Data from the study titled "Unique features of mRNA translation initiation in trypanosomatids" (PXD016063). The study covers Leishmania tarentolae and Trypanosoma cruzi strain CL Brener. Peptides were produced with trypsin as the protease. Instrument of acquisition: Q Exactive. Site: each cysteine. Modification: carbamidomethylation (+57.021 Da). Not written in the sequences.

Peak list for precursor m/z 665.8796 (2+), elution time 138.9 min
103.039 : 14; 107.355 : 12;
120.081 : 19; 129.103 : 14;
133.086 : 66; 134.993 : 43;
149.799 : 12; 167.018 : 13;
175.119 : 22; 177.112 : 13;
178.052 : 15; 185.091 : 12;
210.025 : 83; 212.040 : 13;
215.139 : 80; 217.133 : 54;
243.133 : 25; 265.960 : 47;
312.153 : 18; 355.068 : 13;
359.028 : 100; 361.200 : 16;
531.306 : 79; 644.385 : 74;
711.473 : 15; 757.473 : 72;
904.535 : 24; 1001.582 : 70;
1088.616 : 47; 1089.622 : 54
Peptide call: EISPFLLAVWR (confident)
Monoisotopic mass: 1329.7445 Da | Explained intensity: 54% | Backbone bonds with an ion: 8 of 10 | Stretches of unproven order: E1-I2, A8-V9
Ions assigned: imm F 120.081 | y1 175.119 | int. SP 185.091 | a2 215.139 | b2 243.133 | b3-H2O 312.153 | y2 361.200 | y4 531.306 | y5 644.385 | y6 757.473 | y7 904.535 | y8 1001.582 | y9 1088.616 | y9 isotope 1089.622